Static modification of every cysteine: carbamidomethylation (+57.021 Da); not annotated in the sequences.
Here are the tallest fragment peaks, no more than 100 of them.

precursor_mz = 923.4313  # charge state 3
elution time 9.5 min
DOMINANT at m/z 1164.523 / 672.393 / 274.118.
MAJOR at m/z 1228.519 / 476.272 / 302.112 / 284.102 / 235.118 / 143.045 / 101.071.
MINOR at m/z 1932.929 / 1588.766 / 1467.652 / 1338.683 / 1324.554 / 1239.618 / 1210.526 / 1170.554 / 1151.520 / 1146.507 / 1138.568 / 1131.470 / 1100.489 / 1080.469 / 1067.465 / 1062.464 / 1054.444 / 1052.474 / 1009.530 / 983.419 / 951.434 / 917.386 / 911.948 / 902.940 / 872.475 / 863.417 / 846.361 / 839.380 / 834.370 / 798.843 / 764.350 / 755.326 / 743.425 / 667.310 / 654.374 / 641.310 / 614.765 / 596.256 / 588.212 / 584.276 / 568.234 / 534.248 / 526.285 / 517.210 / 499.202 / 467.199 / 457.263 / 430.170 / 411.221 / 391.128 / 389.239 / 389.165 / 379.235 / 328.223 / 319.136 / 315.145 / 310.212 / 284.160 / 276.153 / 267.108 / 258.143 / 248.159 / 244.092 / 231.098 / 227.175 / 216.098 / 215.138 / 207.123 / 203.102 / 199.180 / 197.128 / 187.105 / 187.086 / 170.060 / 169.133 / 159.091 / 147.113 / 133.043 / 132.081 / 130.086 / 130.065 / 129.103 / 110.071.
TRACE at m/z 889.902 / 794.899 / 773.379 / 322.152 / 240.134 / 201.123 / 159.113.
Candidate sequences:
1. DWQSSVDQPHSYVTEHEAPVSLEK, confident
Molecular formula: C121H178N32O43 | Theoretical neutral mass: 2767.2726 Da | Mass error: -0.2 ppm | Share of listed intensity explained: 57% | Bond coverage: 17 of 23 | Neutral mass: 2767.272 Da | Order not shown by the fragments: D1-W2, S5-Q8, S11-Y12, P19-V20
Fragment ions: 274.118 = a2 | 672.393 = y6 | 302.112 = b2 | 476.272 = y4 | 101.071 = immonium Q | 235.118 = int. PH | 284.102 = b2-H2O | 743.425 = y7 | 1932.929 = y17-H2O | 147.113 = y1 | 110.071 = immonium H | 911.948 = y16++ | 258.143 = y2-H2O | 872.475 = y8 | 231.098 = int. TE | 1009.530 = y9 | 499.202 = b4-H2O | 159.091 = immonium W | 863.417 = y15++ | 430.170 = b3 | 276.153 = y2 | 130.086 = y1-NH3 | 129.103 = y1-H2O | 1338.683 = y12 | 1239.618 = y11 | 207.123 = int. PH-CO | 267.108 = int. EH | 284.160 = int. PVS | 244.092 = int. DQ | 389.239 = y3 | 526.285 = int. PVSLE | 169.133 = int. PV-CO | 517.210 = b4 | 1588.766 = y14 | 203.102 = int. TE-CO | 197.128 = int. PV | 902.940 = y16-H2O++ | 216.098 = int. QS | 315.145 = int. WQ | 389.165 = int. SSVD | 1138.568 = y10 | 187.105 = int. SV | 654.374 = y6-H2O | 201.123 = int. VT | 159.113 = int. SV-CO | 794.899 = y14++ | 322.152 = int. PHS

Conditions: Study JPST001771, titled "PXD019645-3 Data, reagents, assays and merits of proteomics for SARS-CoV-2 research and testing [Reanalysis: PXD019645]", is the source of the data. Conditions of this sample: material: cells. Proteolysis was carried out with trypsin. Instrument | Orbitrap Fusion Lumos.